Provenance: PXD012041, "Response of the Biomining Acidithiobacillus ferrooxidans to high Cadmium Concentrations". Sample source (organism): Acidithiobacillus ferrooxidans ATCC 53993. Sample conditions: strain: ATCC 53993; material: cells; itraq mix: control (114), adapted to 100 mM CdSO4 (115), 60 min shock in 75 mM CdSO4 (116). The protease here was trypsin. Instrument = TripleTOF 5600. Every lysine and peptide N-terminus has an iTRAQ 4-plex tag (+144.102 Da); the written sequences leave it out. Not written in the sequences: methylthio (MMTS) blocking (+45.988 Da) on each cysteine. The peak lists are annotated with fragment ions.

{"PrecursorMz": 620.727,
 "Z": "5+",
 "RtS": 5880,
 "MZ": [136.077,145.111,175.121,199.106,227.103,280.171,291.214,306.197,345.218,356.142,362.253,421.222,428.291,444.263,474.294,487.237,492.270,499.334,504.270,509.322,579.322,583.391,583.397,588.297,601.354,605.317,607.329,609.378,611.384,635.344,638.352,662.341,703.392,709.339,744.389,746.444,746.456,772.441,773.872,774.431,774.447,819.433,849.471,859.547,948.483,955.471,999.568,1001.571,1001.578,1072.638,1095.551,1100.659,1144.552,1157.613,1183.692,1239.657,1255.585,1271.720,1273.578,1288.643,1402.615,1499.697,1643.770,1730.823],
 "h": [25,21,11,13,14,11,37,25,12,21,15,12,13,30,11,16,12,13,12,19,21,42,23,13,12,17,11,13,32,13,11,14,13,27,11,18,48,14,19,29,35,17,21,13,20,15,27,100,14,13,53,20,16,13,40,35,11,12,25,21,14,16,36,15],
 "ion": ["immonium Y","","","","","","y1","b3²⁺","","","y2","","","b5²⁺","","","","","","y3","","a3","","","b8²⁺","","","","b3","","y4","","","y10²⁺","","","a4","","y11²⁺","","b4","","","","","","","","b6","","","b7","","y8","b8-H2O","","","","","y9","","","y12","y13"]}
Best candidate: KGHYLNVTAPSPEEMYERAEFAK
Probability correct: 0.99
PTMs: only the fixed ones; Elemental formula: C131[13C]9H215N34[15N]3O40S; Theoretical neutral mass: 3098.5861 Da; Bond coverage: 16 of 22; Precursor neutral mass: 3098.599 Da; Residues the ladder does not order: K1-H3, A9-P10, Y16-A19